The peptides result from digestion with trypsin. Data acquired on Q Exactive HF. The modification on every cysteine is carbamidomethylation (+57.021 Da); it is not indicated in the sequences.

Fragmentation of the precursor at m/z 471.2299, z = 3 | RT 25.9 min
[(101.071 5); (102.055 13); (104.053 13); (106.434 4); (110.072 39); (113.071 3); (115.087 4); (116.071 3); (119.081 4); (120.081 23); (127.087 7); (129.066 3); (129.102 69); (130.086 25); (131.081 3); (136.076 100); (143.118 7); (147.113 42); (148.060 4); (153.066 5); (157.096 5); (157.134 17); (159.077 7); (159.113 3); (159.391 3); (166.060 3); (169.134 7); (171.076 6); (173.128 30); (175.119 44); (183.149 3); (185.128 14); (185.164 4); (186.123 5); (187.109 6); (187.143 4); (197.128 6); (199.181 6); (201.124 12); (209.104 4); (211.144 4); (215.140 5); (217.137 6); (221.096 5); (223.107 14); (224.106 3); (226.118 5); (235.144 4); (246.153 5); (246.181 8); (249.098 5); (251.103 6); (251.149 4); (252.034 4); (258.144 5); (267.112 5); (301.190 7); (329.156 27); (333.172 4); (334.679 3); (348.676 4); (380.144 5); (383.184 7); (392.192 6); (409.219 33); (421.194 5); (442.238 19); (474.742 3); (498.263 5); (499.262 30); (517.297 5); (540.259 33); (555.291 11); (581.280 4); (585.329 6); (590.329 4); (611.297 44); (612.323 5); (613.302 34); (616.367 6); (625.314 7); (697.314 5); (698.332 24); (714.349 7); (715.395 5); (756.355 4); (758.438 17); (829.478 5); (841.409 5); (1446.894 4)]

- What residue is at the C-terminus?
  Arginine, R.

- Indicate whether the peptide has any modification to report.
  No, nothing to report.

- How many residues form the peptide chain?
  Residues: 13.

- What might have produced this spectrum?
  RGDIGNTSAMYAR
Conf.: very strong

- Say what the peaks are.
  104.053 [immonium M] | 131.081 [internal SA-CO] | 136.076 [immonium Y] | 159.077 [internal SA] | 175.119 [y1] | 246.153 [y2] | 329.156 [b3] | 348.676 [b7-H2O++] | 392.192 [y3-NH3] | 409.219 [y3] | 442.238 [b4] | 499.262 [b5] | 540.259 [y4] | 611.297 [y5] | 613.302 [b6] | 698.332 [y6] | 714.349 [b7]